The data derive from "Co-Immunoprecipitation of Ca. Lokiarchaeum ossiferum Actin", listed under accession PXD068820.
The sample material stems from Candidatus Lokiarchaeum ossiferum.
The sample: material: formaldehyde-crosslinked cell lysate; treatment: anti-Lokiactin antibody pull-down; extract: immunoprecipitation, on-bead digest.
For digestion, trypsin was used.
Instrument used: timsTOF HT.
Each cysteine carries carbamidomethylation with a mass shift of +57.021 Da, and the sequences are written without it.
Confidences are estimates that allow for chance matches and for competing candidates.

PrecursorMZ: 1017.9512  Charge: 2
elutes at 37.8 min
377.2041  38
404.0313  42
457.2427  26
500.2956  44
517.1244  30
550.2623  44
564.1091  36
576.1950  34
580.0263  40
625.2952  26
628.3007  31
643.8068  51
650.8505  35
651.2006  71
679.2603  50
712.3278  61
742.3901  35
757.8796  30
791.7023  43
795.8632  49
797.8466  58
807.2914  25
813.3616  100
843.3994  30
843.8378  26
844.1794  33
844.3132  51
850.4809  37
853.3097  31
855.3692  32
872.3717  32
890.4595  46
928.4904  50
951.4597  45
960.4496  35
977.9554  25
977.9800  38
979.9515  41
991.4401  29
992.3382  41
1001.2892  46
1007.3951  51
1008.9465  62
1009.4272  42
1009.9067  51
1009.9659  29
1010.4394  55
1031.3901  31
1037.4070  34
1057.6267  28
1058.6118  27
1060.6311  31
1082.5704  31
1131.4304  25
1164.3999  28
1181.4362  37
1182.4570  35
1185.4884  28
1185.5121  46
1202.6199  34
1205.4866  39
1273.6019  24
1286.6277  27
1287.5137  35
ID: QVLDADVIDDQDTDDETK
Assignment confidence: uncertain
Neutral mass: 2033.888 Da
Annotated peaks:
377.2041  38 "y3"
404.0313  42 "?"
457.2427  26 "?"
500.2956  44 "?"
517.1244  30 "?"
550.2623  44 "?"
564.1091  36 "?"
576.1950  34 "?"
580.0263  40 "?"
625.2952  26 "b6-NH3"
628.3007  31 "?"
643.8068  51 "?"
650.8505  35 "?"
651.2006  71 "?"
679.2603  50 "?"
712.3278  61 "?"
742.3901  35 "?"
757.8796  30 "?"
791.7023  43 "?"
795.8632  49 "?"
797.8466  58 "?"
807.2914  25 "?"
813.3616  100 "?"
843.3994  30 "?"
843.8378  26 "?"
844.1794  33 "?"
844.3132  51 "?"
850.4809  37 "?"
853.3097  31 "?"
855.3692  32 "?"
872.3717  32 "?"
890.4595  46 "?"
928.4904  50 "?"
951.4597  45 "b9-H2O"
960.4496  35 "?"
977.9554  25 "?"
977.9800  38 "?"
979.9515  41 "?"
991.4401  29 "?"
992.3382  41 "?"
1001.2892  46 "?"
1007.3951  51 "?"
1008.9465  62 "precursor-H2O^2"
1009.4272  42 "precursor-NH3^2"
1009.9067  51 "?"
1009.9659  29 "?"
1010.4394  55 "?"
1031.3901  31 "?"
1037.4070  34 "?"
1057.6267  28 "?"
1058.6118  27 "?"
1060.6311  31 "?"
1082.5704  31 "?"
1131.4304  25 "?"
1164.3999  28 "y10-NH3"
1181.4362  37 "y10"
1182.4570  35 "?"
1185.4884  28 "?"
1185.5121  46 "?"
1202.6199  34 "?"
1205.4866  39 "?"
1273.6019  24 "?"
1286.6277  27 "?"
1287.5137  35 "?"